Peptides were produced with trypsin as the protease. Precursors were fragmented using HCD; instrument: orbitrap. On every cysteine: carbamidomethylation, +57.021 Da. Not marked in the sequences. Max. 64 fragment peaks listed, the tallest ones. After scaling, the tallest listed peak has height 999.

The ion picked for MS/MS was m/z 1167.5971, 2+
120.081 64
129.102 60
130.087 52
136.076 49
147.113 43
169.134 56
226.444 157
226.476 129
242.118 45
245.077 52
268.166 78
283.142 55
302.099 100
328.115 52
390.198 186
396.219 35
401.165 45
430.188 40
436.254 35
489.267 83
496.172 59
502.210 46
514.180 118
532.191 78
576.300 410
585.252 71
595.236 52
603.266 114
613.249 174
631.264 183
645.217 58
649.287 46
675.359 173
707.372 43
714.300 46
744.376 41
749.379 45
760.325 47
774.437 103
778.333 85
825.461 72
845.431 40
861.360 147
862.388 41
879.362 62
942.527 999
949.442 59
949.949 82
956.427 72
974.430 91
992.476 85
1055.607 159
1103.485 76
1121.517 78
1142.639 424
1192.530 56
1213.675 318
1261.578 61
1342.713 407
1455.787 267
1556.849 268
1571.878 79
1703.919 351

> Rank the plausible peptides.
{"ETDEGVFTLEASLPAVVSVNEK": "90%"}

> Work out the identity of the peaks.
147.113 = y1, 390.198 = y3, 489.267 = y4, 576.300 = y5, 675.359 = y6, 774.437 = y7, 942.527 = y9, 1055.607 = y10, 1142.639 = y11, 1213.675 = y12, 1342.713 = y13, 1455.787 = y14, 1556.849 = y15, 1703.919 = y16, 532.191 = b5, 631.264 = b6, 778.333 = b7, 879.362 = b8, 992.476 = b9, 1121.517 = b10, 1192.530 = b11, 129.102 = y1-H2O, 130.087 = y1-NH3, 328.115 = b3-H2O, 514.180 = b5-H2O, 613.249 = b6-H2O, 760.325 = b7-H2O, 861.360 = b8-H2O, 974.430 = b9-H2O, 1103.485 = b10-H2O, 1261.578 = b12-H2O, 603.266 = a6, 245.077 = internal-DE, 268.166 = internal-PAV, 302.099 = internal-DEG, 401.165 = internal-DEGV, 120.081 = imm. F

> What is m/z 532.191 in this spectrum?
m/z 532.191 is b5: the first 5 residues (ETDEG), charge 1+.

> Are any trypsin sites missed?
No.

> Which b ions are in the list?
b5, b6, b7, b8, b9, b10 and b11.

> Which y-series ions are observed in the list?
y1, y3, y4, y5, y6, y7, y9, y10, y11, y12, y13, y14, y15 and y16.